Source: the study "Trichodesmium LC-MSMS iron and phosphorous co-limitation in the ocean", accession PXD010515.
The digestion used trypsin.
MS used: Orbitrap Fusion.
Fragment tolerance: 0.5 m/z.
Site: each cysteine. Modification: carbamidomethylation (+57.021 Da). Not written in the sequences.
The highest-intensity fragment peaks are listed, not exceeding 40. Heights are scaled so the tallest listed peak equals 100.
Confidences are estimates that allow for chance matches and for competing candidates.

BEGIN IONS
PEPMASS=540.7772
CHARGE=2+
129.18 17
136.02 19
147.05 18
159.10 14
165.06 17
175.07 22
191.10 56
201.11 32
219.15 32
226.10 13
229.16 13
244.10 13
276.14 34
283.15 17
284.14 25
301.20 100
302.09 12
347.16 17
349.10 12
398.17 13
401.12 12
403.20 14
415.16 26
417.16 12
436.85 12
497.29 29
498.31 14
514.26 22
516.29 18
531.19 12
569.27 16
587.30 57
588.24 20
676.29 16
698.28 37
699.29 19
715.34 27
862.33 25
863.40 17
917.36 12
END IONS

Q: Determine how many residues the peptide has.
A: A total of 10 residues.

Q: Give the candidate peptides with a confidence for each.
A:
#1 AFFQATNPGK (99%)

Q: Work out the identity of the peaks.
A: 129.18 y1-H2O; 147.05 y1; 191.10 a2; 201.11 b2-H2O; 219.15 b2; 283.15 y3-H2O; 284.14 y3-NH3; 301.20 y3; 398.17 y4-NH3; 415.16 y4; 516.29 y5; 569.27 y6-H2O; 587.30 y6; 588.24 y6 M+1; 698.28 y7-NH3; 699.29 y7-NH3 M+1; 715.34 y7; 862.33 y8; 863.40 y8 M+1; 917.36 b9-NH3